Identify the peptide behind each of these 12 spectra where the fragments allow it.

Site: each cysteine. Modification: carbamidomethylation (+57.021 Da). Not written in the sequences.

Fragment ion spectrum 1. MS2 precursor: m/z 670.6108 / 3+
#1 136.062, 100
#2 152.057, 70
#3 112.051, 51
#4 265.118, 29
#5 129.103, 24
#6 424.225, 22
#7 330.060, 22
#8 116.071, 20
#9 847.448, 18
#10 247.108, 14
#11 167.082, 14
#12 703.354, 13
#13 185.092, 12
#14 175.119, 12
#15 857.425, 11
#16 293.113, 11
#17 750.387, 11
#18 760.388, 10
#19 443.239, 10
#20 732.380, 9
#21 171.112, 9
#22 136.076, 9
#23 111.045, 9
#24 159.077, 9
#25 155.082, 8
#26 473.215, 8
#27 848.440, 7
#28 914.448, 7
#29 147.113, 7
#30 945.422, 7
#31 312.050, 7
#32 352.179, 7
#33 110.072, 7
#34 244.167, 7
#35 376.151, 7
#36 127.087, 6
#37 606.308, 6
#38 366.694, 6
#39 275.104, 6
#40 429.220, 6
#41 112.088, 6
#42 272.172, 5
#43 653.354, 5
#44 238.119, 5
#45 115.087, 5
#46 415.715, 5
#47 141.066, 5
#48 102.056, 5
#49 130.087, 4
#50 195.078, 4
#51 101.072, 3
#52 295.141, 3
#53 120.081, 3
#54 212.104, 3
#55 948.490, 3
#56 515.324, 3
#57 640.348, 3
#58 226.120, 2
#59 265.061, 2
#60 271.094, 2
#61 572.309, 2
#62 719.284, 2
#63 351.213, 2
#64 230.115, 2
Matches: {"ASPGPSEDSS(ph)TGPGPYGPNR": 0.25, "ASPGPSEDSST(ph)GPGPYGPNR": 0.20, "ASPGPSEDS(ph)STGPGPYGPNR": 0.20, "AS(ph)PGPSEDSSTGPGPYGPNR": 0.15}
The peaks do not settle the modification site.
Measured neutral mass: 2008.811 Da
Fragment matches (first sequence):
y1: 175.119
y4: 443.239
y5: 606.308
y6: 703.354
y6^2+: 352.179
y7: 760.388
y8: 857.425
y8^2+: 429.220
y9: 914.448
b2: 159.077
b2-18: 141.066
b3-18: 238.119
b4-18: 295.141
E immonium: 102.056
R-17 immonium: 112.088
Y immonium: 136.076

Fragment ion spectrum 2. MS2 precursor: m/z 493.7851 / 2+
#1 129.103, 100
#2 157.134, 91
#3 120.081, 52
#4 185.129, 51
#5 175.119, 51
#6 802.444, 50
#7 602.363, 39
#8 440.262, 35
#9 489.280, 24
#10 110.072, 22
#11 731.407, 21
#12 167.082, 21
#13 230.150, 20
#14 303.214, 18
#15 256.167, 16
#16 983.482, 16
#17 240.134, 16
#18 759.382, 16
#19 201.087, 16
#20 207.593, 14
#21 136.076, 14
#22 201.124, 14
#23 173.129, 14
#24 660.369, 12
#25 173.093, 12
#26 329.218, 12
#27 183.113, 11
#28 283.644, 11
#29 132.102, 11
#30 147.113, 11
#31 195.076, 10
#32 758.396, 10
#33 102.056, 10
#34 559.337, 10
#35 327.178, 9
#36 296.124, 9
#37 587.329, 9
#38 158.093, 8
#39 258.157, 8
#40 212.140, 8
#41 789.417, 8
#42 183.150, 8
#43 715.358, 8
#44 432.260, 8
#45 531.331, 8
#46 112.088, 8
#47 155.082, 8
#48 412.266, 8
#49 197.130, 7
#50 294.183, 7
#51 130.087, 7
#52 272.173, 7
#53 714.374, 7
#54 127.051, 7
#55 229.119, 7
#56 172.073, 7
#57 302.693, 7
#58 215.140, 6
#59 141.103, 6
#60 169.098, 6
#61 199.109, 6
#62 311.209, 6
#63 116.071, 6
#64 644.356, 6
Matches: {"ALAEISNLR": 0.99}
Precursor mass error: +0.0 ppm; Bond coverage: 5 of 8; Species: Neurospora crassa; Measured neutral mass: 985.556 Da
Fragment matches:
y1: 175.119
y4: 489.280
y5: 602.363
y6: 731.407
y7: 802.444
b2: 185.129
b3: 256.167
y1-17: 158.093
y6-17: 714.374
a2: 157.134
E immonium: 102.056
R-17 immonium: 112.088

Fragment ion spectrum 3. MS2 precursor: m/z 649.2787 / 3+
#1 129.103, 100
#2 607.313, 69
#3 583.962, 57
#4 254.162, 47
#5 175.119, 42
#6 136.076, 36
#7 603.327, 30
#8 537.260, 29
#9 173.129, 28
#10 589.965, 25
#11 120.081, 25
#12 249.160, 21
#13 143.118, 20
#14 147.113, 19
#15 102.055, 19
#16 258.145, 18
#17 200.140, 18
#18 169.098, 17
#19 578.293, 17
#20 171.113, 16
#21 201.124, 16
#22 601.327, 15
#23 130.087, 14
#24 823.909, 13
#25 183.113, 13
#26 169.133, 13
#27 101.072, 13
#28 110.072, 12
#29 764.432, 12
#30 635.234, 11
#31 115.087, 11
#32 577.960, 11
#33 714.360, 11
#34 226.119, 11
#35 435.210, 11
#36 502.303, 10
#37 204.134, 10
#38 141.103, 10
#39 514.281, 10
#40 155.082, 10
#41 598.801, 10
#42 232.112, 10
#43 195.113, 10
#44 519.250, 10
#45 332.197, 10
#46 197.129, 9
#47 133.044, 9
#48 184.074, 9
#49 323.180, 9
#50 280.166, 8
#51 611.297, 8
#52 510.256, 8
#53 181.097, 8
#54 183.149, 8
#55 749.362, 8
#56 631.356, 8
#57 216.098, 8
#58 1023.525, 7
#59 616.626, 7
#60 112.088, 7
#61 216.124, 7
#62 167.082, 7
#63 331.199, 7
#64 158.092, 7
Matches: {"RPS(ph)MT(ph)PPRMEPPYAR": 0.90}
Precursor mass error: +0.1 ppm; Bond coverage: 5 of 14; Species: Neurospora crassa; Measured neutral mass: 1944.814 Da
Fragment matches:
y1: 175.119
y5: 603.327
y8^2+: 510.256
y10^2+: 607.313
b2: 254.162
y1-17: 158.092
y6-18: 714.360
y10-17^2+: 598.801
b3-98: 323.180
b5-98: 635.234
p-98^3+: 616.626
internal PPRME: 611.297
E immonium: 102.055
R-17 immonium: 112.088
Y immonium: 136.076

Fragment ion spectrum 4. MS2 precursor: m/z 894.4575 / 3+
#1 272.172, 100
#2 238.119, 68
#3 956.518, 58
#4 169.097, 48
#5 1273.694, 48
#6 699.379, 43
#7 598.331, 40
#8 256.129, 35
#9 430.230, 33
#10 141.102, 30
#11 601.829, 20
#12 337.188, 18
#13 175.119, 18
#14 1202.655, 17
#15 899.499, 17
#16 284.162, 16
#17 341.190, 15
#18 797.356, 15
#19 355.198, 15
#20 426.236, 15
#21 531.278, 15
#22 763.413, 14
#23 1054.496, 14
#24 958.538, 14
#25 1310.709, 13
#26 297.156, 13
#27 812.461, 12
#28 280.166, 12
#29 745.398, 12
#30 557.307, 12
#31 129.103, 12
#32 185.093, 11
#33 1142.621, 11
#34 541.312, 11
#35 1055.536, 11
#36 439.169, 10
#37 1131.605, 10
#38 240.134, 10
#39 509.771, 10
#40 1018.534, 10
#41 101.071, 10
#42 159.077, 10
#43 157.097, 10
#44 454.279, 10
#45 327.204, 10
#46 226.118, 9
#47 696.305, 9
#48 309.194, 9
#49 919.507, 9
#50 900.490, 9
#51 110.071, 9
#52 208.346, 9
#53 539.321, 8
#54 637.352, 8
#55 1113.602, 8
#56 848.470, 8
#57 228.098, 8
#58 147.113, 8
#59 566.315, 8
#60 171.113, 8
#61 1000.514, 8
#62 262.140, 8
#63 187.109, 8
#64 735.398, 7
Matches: {"SPVAALSHPASIAAPASVGSLTGSIS(ph)PR": 0.99}
Precursor mass error: -2.9 ppm; Bond coverage: 16 of 27; Species: Neurospora crassa; Measured neutral mass: 2680.351 Da
Fragment matches:
y1: 175.119
y2: 272.172
y3: 439.169
y6: 696.305
y7: 797.356
y10: 1054.496
b2: 185.093
b3: 284.162
b4: 355.198
b5: 426.236
b6: 539.321
b8: 763.413
b11: 1018.534
b11^2+: 509.771
b12^2+: 566.315
b13: 1202.655
b13^2+: 601.829
b14: 1273.694
b14^2+: 637.352
y3-98: 341.190
y4-98: 454.279
y5-98: 541.312
y6-98: 598.331
y7-98: 699.379
y8-98: 812.461
y9-98: 899.499
y10-98: 956.518
y12-98: 1142.621
y14-98: 1310.709
b4-18: 337.188
b8-18: 745.398
b11-18: 1000.514
b12-18: 1113.602
b12-18^2+: 557.307
a2: 157.097
a4: 327.204
internal PA-28: 141.102
internal AS: 159.077
internal PA: 169.097
internal VA: 171.113
internal SV: 187.109
internal PAS-18: 238.119
internal AAP: 240.134
internal PAS: 256.129
H immonium: 110.071

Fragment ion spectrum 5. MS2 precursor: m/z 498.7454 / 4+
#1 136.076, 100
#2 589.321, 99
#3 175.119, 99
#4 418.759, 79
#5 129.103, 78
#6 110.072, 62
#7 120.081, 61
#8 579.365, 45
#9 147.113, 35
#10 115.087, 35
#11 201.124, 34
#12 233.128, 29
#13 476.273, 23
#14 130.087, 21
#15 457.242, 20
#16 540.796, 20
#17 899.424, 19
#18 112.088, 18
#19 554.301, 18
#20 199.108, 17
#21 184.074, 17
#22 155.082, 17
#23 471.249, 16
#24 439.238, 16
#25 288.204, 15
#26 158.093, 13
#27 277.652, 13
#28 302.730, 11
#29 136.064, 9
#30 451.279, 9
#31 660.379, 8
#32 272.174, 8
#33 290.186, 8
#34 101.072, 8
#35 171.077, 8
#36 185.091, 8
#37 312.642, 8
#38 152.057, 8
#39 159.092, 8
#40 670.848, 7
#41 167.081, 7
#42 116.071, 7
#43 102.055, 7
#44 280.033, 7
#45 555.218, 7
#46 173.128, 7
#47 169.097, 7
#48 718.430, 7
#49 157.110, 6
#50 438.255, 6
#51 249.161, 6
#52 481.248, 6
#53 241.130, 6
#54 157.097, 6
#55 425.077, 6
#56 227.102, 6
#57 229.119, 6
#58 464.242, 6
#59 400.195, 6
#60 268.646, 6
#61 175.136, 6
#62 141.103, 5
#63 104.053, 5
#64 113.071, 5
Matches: {"SKS(ph)TAPYPEDTRPPPLR": 0.40, "S(ph)KSTAPYPEDTRPPPLR": 0.40, "SKST(ph)APYPEDTRPPPLR": 0.20}
The peaks do not settle the modification site.
Species: Neurospora crassa; Measured neutral mass: 1990.952 Da
Fragment matches (first sequence):
y1: 175.119
y2: 288.204
y5: 579.365
y5^2+: 290.186
y7^2+: 418.759
y8^2+: 476.273
y9^2+: 540.796
y10^2+: 589.321
y11^2+: 670.848
b5: 555.218
y1-18: 157.110
y1-17: 158.093
y6-17: 718.430
b2-17: 199.108
b5-98: 457.242
b6-98: 554.301
b6-98^2+: 277.652
internal AP-28: 141.103
internal AP: 169.097
internal PE: 227.102
E immonium: 102.055
R-17 immonium: 112.088
Y immonium: 136.076

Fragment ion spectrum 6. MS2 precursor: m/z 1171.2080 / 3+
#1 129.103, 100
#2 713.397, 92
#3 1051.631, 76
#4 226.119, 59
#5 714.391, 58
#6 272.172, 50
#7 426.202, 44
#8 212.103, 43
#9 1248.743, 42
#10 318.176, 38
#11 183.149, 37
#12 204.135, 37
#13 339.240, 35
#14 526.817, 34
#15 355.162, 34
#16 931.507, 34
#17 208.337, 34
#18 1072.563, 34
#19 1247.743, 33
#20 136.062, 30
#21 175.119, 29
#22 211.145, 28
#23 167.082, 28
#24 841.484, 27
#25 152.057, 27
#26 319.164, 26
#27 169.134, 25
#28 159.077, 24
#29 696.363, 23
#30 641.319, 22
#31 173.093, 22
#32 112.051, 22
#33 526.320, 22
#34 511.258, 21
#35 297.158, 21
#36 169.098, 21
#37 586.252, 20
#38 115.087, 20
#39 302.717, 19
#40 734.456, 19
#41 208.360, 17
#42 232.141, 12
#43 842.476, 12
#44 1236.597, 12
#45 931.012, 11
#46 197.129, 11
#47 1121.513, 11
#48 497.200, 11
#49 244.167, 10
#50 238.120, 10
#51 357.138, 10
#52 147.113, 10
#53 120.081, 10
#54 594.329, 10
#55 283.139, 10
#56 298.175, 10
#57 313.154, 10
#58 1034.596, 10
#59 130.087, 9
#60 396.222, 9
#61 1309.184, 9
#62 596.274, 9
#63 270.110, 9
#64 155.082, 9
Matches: {"ASATDS(ph)ANES(ph)ESAAAKPQEASTPVPIKPQAVNGK": 0.25, "ASATDS(ph)ANESES(ph)AAAKPQEASTPVPIKPQAVNGK": 0.15, "ASATDSANES(ph)ES(ph)AAAKPQEASTPVPIKPQAVNGK": 0.10, "ASATDSANESESAAAKPQEAS(ph)T(ph)PVPIKPQAVNGK": 0.05}
The peaks do not settle the modification site.
Measured neutral mass: 3510.602 Da
Fragment matches (first sequence):
y1: 147.113
y2: 204.135
y3: 318.176
y7: 713.397
y8: 841.484
y10: 1051.631
y10^2+: 526.320
y12: 1247.743
y18^2+: 931.012
b2: 159.077
y1-18: 129.103
y1-17: 130.087
y7-17: 696.363
y10-17: 1034.596
b3-18: 212.103
b4-18: 313.154
b7-98: 586.252
internal PQA: 297.158
internal TPV: 298.175
internal PIK: 339.240
internal PQE: 355.162
internal PQAV: 396.222
internal PQEA: 426.202
y12 isotope: 1248.743

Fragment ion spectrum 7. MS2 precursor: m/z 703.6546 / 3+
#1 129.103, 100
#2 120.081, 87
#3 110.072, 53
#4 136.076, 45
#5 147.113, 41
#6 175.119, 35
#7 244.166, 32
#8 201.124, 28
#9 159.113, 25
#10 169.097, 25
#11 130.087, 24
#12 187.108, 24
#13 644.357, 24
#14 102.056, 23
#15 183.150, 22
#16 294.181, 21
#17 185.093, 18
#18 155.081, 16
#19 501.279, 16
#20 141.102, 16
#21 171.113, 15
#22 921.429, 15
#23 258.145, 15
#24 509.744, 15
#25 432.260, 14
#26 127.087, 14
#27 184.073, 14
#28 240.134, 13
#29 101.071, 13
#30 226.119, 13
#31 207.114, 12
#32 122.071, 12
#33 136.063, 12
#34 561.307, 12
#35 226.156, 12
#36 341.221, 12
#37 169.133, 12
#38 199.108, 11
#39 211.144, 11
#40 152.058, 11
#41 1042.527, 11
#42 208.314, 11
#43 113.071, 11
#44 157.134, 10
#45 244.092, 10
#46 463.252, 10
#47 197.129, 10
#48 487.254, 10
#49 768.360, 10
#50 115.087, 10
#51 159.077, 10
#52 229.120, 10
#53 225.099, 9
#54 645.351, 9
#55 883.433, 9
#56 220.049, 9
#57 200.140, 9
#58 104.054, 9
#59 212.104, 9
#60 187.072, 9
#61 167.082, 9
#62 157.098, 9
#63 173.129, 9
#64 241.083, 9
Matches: {"GGTGSIVEYYGEGASSMSATGK": 0.60}
Measured neutral mass: 2107.942 Da
Fragment matches:
y1: 147.113
y5: 463.252
y8: 768.360
y1-18: 129.103
y1-17: 130.087
y2-17: 187.108
E immonium: 102.056
M immonium: 104.054
Y immonium: 136.076

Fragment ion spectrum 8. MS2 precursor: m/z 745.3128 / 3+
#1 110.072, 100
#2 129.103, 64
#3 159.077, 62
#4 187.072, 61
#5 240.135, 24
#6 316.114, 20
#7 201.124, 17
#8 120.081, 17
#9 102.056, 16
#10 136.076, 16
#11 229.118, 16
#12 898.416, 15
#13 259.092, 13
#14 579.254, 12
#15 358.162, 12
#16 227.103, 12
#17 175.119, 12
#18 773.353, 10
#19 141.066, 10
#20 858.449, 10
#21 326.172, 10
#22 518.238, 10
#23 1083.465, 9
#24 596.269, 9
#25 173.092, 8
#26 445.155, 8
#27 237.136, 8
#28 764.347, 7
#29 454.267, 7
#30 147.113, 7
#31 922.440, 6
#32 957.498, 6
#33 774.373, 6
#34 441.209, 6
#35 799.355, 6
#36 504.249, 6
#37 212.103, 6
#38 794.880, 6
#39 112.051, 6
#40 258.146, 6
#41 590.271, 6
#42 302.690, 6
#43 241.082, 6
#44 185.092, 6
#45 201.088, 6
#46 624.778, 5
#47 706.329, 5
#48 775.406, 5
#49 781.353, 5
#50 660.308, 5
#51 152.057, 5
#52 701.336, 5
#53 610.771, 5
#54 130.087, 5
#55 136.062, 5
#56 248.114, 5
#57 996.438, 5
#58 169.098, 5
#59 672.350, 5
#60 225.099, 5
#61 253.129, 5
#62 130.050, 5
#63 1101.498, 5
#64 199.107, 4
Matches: {"DAEEKPEVHSGS(ph)ATTSSHGEV": 0.50, "DAEEKPEVHS(ph)GSATTSSHGEV": 0.15, "DAEEKPEVHSGSATTS(ph)SHGEV": 0.10, "DAEEKPEVHSGSAT(ph)TSSHGEV": 0.10}
The peaks do not settle the modification site.
Species: Neurospora crassa; Measured neutral mass: 2232.917 Da
Fragment matches (first sequence):
y4: 441.209
b2: 187.072
b3: 316.114
b4: 445.155
b7: 799.355
b8: 898.416
b9^2+: 518.238
b11^2+: 590.271
y2-18: 229.118
y4-18^2+: 212.103
y12-98: 1101.498
b12-98^2+: 624.778
b13-98^2+: 660.308
a2: 159.077
internal AT: 173.092
internal PE-28: 199.107
internal AE: 201.088
internal HS: 225.099
internal PE: 227.103
internal VH: 237.136
internal EK-18: 240.135
internal EE-18: 241.082
internal EK: 258.146
internal EE: 259.092
internal PEV: 326.172
internal KPEV: 454.267
E immonium: 102.056
H immonium: 110.072

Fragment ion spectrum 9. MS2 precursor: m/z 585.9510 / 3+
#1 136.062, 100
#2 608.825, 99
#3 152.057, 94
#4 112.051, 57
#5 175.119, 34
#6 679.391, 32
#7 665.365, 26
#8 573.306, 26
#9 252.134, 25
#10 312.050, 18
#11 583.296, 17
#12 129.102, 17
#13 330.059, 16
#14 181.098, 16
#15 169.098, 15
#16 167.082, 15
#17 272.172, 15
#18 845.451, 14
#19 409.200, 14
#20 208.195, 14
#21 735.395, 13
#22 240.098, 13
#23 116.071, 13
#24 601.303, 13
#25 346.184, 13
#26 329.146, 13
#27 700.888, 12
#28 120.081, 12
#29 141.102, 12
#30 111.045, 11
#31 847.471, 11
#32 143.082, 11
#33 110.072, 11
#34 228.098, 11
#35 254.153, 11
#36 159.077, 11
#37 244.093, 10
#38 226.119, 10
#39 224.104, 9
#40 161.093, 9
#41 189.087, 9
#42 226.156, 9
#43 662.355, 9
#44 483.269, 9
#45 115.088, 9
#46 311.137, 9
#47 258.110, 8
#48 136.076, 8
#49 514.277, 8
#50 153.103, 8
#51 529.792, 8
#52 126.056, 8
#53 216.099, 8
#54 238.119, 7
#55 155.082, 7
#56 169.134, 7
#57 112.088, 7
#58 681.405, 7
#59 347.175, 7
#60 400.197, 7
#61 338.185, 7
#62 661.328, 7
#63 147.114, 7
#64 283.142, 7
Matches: {"STS(ph)AIASGRPGTSSAVAR": 0.98}
Precursor mass error: -0.0 ppm; Bond coverage: 8 of 17; Species: Neurospora crassa; Measured neutral mass: 1754.831 Da
Fragment matches:
y1: 175.119
y9: 845.451
y11^2+: 529.792
y12^2+: 573.306
y13^2+: 608.825
y14^2+: 665.365
y15^2+: 700.888
b2: 189.087
y16-98^2+: 735.395
b3-98: 258.110
b4-98: 329.146
a2: 161.093
internal ASG: 216.099
R-17 immonium: 112.088

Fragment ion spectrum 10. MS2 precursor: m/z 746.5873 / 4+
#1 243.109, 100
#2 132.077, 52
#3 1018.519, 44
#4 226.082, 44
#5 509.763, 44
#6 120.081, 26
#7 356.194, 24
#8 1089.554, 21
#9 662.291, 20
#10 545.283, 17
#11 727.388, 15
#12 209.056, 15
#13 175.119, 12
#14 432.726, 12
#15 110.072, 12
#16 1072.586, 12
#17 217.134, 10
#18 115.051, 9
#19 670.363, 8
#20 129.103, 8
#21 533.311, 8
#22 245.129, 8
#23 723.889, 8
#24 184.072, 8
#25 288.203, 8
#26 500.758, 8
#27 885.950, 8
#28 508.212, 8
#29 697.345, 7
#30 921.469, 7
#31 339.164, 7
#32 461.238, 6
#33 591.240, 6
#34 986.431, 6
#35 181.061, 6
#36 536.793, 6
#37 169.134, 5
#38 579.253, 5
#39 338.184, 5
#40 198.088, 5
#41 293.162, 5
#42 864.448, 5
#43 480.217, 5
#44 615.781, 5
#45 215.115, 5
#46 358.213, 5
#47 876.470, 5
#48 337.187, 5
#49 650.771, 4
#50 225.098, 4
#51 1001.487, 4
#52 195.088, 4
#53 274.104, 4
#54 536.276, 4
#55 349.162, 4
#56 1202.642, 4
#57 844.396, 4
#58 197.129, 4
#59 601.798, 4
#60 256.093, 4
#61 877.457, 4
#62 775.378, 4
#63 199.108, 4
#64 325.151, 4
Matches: {"NQIPTDGHAT(ph)PTGS(ph)PFIAPGHGHGTVTR": 0.65, "NQIPTDGHAT(ph)PT(ph)GSPFIAPGHGHGTVTR": 0.10, "NQIPT(ph)DGHATPTGS(ph)PFIAPGHGHGTVTR": 0.05}
The peaks do not settle the modification site.
Species: Neurospora crassa; Measured neutral mass: 2982.320 Da
Fragment matches (first sequence):
y1: 175.119
y5: 533.311
y6: 670.363
y7: 727.388
y8: 864.448
y8^2+: 432.726
y9: 921.469
y9^2+: 461.238
y10: 1018.519
y10^2+: 509.763
y11: 1089.554
y11^2+: 545.283
y12: 1202.642
y14^2+: 723.889
b2: 243.109
b3: 356.194
y3-17: 358.213
y10-17: 1001.487
y10-18^2+: 500.758
y18-98^2+: 885.950
b2-18: 225.098
b2-17: 226.082
b3-18: 338.184
b3-17: 339.164
a2: 215.115
internal GH: 195.088
internal PT: 199.108
internal PF-28: 217.134
internal PF: 245.129
internal TDG-18: 256.093
internal TDG: 274.104
internal PGHG: 349.162
internal PTDGHA: 579.253
H immonium: 110.072
F immonium: 120.081

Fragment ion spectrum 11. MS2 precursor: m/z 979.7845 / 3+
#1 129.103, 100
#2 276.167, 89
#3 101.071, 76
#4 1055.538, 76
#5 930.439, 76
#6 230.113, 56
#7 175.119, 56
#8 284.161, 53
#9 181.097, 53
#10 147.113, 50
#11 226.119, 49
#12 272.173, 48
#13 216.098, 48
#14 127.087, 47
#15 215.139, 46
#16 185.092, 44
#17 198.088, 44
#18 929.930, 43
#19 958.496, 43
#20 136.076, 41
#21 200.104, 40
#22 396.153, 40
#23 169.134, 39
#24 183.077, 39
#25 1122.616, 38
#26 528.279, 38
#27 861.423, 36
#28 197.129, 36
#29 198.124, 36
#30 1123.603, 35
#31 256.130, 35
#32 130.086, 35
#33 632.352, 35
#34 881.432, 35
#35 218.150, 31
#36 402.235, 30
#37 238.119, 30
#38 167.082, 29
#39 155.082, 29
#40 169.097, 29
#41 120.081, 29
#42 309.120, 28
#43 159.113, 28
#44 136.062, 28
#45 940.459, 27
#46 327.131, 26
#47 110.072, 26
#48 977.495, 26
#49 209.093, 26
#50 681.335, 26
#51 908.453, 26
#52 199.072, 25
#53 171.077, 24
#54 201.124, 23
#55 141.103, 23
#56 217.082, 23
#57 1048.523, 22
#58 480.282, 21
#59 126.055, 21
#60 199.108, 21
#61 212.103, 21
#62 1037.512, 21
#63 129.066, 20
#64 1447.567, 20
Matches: {"QSQS(ph)IDGVQLRTPNPT(ph)PPPGLSSSDAK": 0.25, "QSQS(ph)IDGVQLRT(ph)PNPTPPPGLSSSDAK": 0.20, "QSQSIDGVQLRT(ph)PNPT(ph)PPPGLSSSDAK": 0.15}
The peaks do not settle the modification site.
Measured neutral mass: 2936.332 Da
Fragment matches (first sequence):
y1: 147.113
y2: 218.150
y11: 1055.538
b2: 216.098
y1-18: 129.103
y1-17: 130.086
y2-17: 201.124
b2-18: 198.088
b2-17: 199.072
b3-17: 327.131
a1: 101.071

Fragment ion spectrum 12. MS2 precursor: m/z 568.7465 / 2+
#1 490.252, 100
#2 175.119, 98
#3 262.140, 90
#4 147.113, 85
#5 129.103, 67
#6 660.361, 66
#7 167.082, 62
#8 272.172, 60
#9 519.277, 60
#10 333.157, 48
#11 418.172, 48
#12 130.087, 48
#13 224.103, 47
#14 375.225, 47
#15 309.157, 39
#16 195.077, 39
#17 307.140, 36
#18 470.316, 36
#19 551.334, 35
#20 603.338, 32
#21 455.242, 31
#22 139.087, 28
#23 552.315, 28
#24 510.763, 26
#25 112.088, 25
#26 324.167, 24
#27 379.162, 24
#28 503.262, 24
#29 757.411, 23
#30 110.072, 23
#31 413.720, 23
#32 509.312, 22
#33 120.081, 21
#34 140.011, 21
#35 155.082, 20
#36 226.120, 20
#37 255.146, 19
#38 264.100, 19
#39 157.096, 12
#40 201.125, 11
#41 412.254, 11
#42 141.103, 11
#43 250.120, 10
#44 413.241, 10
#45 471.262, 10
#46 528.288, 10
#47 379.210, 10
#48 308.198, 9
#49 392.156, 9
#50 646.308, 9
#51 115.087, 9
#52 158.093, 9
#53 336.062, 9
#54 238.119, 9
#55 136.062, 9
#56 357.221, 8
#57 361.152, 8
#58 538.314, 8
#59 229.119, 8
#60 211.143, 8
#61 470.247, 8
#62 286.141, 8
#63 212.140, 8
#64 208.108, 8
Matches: {"(pyro)-QTS(ph)PGIDLDK": 0.90, "(pyro)-QT(ph)SPGIDLDK": 0.05}
The peaks do not settle the modification site.
Precursor mass error: -1.2 ppm; Bond coverage: 7 of 9; Species: Neurospora crassa; Measured neutral mass: 1135.478 Da
Fragment matches (first sequence):
y1: 147.113
y2: 262.140
y3: 375.225
y4: 490.252
y5: 603.338
y6: 660.361
y7: 757.411
y7^2+: 379.210
y1-18: 129.103
y1-17: 130.087
y8-98^2+: 413.720
b2-18: 195.077
b4-98: 379.162
internal GID: 286.141

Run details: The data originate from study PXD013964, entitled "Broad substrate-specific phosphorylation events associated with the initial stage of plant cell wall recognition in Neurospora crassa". Origin (species): Neurospora crassa. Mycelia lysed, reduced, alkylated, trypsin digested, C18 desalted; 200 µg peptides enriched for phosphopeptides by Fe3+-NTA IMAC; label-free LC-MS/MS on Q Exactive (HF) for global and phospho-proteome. Cleaved with trypsin.